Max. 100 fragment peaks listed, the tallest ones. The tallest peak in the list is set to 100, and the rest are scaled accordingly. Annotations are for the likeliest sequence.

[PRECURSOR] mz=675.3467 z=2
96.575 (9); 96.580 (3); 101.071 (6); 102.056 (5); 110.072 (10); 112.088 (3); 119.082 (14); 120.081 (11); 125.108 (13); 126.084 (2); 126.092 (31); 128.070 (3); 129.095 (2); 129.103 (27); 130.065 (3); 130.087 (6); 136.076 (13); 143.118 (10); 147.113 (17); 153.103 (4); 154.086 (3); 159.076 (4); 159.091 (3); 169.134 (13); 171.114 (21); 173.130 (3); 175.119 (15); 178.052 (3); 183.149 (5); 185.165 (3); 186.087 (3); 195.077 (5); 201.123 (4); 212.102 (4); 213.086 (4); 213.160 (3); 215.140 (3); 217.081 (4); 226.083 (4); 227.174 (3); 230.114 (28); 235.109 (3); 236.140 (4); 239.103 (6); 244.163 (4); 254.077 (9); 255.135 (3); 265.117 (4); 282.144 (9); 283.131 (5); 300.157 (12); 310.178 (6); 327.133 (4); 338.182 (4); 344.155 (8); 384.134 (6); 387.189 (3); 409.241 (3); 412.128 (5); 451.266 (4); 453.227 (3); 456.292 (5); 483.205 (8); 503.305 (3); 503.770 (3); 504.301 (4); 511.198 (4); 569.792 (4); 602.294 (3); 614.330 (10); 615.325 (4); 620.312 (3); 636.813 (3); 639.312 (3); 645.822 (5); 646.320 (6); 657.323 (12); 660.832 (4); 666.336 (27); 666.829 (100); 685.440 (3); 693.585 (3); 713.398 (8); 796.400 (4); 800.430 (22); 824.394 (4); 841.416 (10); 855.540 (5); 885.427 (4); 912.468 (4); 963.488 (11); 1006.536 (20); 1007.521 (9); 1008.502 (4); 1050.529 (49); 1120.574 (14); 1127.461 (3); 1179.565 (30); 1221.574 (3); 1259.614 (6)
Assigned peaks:
y1 +R 175.119
y2 +Y 338.182
y3 +I 451.266
y4 +Y 614.330
y5 +V 713.398
y6 +S 800.430
y7 +Y 963.488
y8 +S 1050.529
y9 +E 1179.565
b1 +[Acetyl]-K 171.114
b2 +E 300.157
b3 +S 387.189
b2-H2O 282.144
b2-NH3 283.131
a1 143.118
prec-H2O++ 666.336
prec-NH3++ 666.829
internal-ES 217.081
immonium E 102.056
immonium R-NH3 112.088
immonium Y 136.076
Proposed peptides:
#1 [Acetyl]-KESYSVYIYR | 90%
Mods: acetylation on the N-terminus
Theoretical neutral mass: 1348.6663 Da
Error: +9.3 ppm
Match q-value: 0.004
Residues the ladder does not order: none

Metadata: Sample: Caenorhabditis elegans. Conditions of this sample: fraction: gel slice 7. Enzymatic digestion was performed using trypsin. MS instrument: Q Exactive | fragmentation: HCD.